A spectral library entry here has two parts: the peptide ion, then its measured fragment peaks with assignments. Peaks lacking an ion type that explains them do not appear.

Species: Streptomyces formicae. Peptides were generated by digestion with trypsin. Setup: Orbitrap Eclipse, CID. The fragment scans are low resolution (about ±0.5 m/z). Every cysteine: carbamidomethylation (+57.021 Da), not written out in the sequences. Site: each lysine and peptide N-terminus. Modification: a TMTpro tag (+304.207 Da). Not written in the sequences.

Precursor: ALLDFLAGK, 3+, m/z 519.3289
346.7, 25 [y4++]
432.9, 404 [b5++]
451.3, 174 [y1]
452.1, 22 [y1 M+1]
489.3, 999 [b2 or b6++]
508.3, 836 [y2]
509.3, 95 [y2 M+1]
524.8, 163 [b7++]
553.3, 206 [b8++]
579.4, 365 [y3]
580.3, 59 [y3 M+1]
717.4, 95 [b4]
864.5, 309 [b5]
865.5, 94 [b5 M+1]
Confidence: high

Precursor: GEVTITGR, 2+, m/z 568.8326
316.1, 94 [y3-NH3]
491.3, 224 [b2]
547.4, 97 [y5]
559.9, 999 [prec-H2O++]
590.3, 89 [b3]
646.4, 253 [y6]
673.4, 51 [b4-H2O]
691.3, 128 [b4]
786.5, 69 [b5-H2O]
804.5, 253 [b5]
905.5, 239 [b6]
962.5, 133 [b7]
Confidence: high

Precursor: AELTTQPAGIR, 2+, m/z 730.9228
505.3, 223 [b2]
513.3, 207 [y5]
719.4, 559 [b4]
721.9, 999 [prec-H2O++]
843.7, 179 [y8]
948.5, 344 [b6]
956.6, 279 [y9]
1085.7, 411 [y10]
Confidence: high

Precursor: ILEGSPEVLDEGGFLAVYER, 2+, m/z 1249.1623
418.3, 330 [b1]
531.4, 205 [b2]
660.4, 333 [b3]
661.5, 124 [b3 M+1]
717.4, 109 [b4]
776.5, 134 [a5]
804.5, 514 [b5]
805.5, 220 [b5 M+1]
1011.5, 359 [y9]
1030.6, 270 [b7]
1031.6, 199 [b7 M+1]
1129.6, 306 [b8]
1130.6, 270 [b8 M+1]
1140.6, 999 [y10]
1255.6, 109 [y11]
1357.8, 604 [b10]
1368.6, 318 [y12]
1467.8, 153 [y13]
1468.8, 229 [b11-H2O]
1486.8, 176 [b11]
1693.9, 523 [y15]
1837.9, 294 [y17]
Confidence: high

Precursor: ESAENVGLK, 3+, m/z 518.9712
360.7, 48 [y4++]
418.1, 155 [b5++ or y5++]
451.3, 859 [y1]
452.3, 83 [y1 M+1]
467.7, 999 [b6++]
482.2, 28 [y6++]
496.2, 719 [b7++]
503.3, 26 [b2-H2O]
552.3, 40 [y8-H2O++]
552.8, 763 [b8++]
564.4, 216 [y2]
565.3, 36 [y2 M+1]
603.4, 47 [y3-H2O]
621.4, 648 [y3]
622.4, 122 [y3 M+1]
721.3, 25 [b4]
835.4, 154 [b5]
836.3, 35 [b5 M+1]
991.5, 99 [b7]
992.4, 27 [b7 M+1]
Confidence: high